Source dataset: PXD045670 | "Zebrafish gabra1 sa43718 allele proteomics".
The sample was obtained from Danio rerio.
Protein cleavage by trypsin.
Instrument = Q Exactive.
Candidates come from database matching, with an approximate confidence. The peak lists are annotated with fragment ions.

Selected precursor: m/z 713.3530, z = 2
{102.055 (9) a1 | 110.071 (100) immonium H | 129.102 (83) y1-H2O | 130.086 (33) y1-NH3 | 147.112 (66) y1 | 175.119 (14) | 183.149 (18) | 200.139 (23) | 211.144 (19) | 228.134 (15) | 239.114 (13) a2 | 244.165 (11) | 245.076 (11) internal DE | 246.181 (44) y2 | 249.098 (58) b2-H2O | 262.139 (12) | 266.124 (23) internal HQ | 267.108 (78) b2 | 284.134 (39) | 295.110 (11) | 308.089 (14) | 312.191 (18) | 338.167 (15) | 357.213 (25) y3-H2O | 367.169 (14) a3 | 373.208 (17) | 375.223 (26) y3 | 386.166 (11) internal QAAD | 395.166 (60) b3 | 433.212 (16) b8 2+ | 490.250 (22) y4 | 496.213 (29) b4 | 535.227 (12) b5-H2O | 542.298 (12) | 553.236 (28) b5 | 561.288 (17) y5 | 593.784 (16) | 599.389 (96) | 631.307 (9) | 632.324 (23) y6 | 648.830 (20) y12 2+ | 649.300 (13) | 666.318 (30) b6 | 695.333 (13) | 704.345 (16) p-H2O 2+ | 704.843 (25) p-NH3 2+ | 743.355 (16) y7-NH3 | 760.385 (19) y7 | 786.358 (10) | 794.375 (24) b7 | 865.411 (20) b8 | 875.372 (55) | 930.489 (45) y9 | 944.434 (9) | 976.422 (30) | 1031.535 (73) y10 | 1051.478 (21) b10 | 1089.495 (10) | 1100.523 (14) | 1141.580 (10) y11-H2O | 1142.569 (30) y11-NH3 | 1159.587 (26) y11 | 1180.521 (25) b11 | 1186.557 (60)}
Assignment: (ac)-SHQTGIQAADEVK
Reliability: confident, 99%
Mods: acetylation on the N-terminus; Formula: C59H96N18O23; Mass error: +1.3 ppm; Intensity explained: 68%; Cleavages seen: 12 of 12; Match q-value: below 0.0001; From protein: Twinfilin-1 (twf1a, Q6PEI5); Species: Danio rerio; Order taken from the database: none